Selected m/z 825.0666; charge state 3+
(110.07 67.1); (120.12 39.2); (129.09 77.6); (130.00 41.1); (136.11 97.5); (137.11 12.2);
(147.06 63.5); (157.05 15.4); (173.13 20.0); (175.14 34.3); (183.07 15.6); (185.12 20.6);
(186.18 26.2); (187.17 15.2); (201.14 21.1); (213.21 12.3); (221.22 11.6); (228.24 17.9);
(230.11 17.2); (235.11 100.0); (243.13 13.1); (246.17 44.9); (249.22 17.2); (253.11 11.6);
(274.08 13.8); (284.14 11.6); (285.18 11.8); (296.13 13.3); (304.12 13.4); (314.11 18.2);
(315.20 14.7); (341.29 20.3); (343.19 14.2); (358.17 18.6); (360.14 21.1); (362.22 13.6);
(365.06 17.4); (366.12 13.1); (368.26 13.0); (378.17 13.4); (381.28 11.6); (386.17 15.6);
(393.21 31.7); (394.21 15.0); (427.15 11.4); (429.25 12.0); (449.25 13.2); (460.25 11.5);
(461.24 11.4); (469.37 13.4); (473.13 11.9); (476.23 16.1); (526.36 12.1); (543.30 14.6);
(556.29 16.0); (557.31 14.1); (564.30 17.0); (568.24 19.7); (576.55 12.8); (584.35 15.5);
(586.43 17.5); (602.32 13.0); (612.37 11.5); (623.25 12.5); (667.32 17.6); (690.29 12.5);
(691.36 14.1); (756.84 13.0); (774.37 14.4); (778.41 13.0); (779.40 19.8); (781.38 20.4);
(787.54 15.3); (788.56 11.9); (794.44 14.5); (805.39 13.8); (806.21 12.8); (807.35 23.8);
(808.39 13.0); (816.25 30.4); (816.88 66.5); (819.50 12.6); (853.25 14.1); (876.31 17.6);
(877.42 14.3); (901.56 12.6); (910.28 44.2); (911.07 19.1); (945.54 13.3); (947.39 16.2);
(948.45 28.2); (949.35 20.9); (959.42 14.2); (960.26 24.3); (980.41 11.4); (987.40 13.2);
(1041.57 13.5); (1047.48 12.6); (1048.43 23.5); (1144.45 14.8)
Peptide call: KGTVTVYDSQGNAHDMNVYFVK (prob. 99%)
PTMs: none
Chemical formula: C109H165N29O35S
Error: +1.5 ppm
Backbone bonds with an ion: 11 of 21
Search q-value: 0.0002
Observed mass: 2472.178 Da
Order not shown by the fragments: K1-G2, T3-V4, T5-V6, Y7-D8, Q10-D15, M16-N17
Interpreted peaks: 147.06 = y1; 246.17 = y2; 393.21 = y3; 556.29 = y4; 805.39 = y14++; 1144.45 = y20++; 186.18 = b2; 386.17 = b4; 586.43 = b6; 476.23 = b9++; 787.54 = b15++; 910.28 = b17++; 959.42 = b18++; 129.09 = y1-H2O; 110.07 = imm(H); 120.12 = imm(F); 136.11 = imm(Y)

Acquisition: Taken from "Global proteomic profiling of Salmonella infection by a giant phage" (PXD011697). The sample was obtained from Salmonella phage SPN3US. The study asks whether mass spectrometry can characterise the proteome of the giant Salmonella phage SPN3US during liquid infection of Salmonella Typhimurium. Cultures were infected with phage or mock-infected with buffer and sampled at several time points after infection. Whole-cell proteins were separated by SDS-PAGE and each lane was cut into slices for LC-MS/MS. Conditions of this sample: material: cells; medium: M9CA medium with glucose. Proteolysis: trypsin. Instrument used: Orbitrap Fusion Lumos. Expect fragment mass errors of up to 0.5 m/z.